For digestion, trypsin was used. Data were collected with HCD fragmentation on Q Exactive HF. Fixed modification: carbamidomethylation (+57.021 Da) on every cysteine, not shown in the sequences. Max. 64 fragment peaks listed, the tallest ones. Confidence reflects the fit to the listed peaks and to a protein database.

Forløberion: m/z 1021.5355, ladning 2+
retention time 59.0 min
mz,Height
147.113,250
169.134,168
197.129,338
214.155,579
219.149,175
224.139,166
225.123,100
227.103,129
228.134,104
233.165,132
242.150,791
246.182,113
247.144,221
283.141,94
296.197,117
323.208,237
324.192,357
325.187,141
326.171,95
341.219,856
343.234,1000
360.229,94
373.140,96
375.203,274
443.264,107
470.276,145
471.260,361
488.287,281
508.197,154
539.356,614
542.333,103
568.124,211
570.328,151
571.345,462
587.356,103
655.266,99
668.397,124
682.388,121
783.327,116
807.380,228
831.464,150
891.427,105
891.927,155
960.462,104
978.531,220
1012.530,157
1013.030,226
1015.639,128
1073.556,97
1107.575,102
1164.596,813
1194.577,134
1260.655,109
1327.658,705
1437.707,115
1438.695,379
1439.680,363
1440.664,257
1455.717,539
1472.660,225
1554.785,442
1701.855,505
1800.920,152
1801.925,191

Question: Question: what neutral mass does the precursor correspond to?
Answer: It comes to 2041.056 Da, via (m/z − 1.00728) × 2.

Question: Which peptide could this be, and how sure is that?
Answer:
* QLVFVQYGEFYEPVPVK (prob. 99%)

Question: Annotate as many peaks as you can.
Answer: 147.11 is y1 | 169.13 is PV-28 internal | 197.13 is PV internal | 214.16 is a2 | 219.15 is VF-28 internal | 224.14 is b2-18 | 225.12 is b2-17 | 227.10 is EP internal | 228.13 is VQ internal | 242.15 is b2 | 246.18 is y2 | 247.14 is VF internal | 296.20 is VPV internal | 323.21 is b3-18 | 324.19 is b3-17 | 326.17 is EPV internal | 341.22 is b3 | 343.23 is y3 | 360.23 is LVF internal | 375.20 is FVQ internal | 470.28 is b4-18 | 471.26 is b4-17 | 488.29 is b4 | 539.36 is y5 | 570.33 is b5-17 | 587.36 is b5 | 668.40 is y6 | 831.46 is y7 | 978.53 is y8 | 1012.53 is p-18^2 | 1013.03 is p-17^2 | 1107.58 is y9 | 1164.60 is y10 | 1194.58 is b10-17 | 1327.66 is y11 | 1437.71 is y12-18 | 1438.70 is y12-17 | 1455.72 is y12 | 1554.79 is y13 | 1701.86 is y14 | 1800.92 is y15 | 1801.93 is y15 13C

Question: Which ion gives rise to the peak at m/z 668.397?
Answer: The peak at m/z 668.397 is assigned to y6, which represents the last 6 residues (EPVPVK), charge 1+.